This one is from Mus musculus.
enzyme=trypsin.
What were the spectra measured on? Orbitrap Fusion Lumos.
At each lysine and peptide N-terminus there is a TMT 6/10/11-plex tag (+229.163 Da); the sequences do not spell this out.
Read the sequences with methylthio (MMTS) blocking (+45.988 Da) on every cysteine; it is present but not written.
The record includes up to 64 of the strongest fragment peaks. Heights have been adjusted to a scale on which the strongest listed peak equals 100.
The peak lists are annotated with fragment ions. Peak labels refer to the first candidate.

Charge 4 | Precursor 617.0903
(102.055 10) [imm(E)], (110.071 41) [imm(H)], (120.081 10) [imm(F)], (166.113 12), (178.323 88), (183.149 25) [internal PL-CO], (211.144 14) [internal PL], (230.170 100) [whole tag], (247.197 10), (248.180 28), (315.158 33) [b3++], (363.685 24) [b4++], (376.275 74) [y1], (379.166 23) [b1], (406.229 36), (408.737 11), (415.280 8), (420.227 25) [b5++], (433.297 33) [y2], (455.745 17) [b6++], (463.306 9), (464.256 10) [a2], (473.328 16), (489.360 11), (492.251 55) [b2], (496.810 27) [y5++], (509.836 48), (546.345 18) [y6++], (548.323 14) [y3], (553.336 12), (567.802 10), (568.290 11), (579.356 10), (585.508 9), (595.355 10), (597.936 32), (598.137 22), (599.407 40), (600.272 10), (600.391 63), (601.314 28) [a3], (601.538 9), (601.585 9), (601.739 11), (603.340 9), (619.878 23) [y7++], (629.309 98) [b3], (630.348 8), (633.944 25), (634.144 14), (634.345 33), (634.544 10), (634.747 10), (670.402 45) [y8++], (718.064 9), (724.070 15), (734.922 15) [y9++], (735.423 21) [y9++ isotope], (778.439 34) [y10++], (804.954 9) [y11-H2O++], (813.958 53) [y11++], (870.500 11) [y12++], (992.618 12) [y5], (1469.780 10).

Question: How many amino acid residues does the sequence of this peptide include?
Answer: The peptide has 16 residues.

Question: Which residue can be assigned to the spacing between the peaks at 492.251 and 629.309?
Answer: The step is 137.058; histidine (H) has residue mass 137.059 and matches it.

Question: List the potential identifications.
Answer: CLHPLASETFVSKDGK
Assignment confidence: 90%

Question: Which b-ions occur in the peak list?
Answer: b1, b2, b3, b4, b5 and b6.

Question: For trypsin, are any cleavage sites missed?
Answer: Uncut after K13; total 1.

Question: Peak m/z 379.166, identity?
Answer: The m/z 379.166 peak is b1, meaning the first residue (C), charge 1+.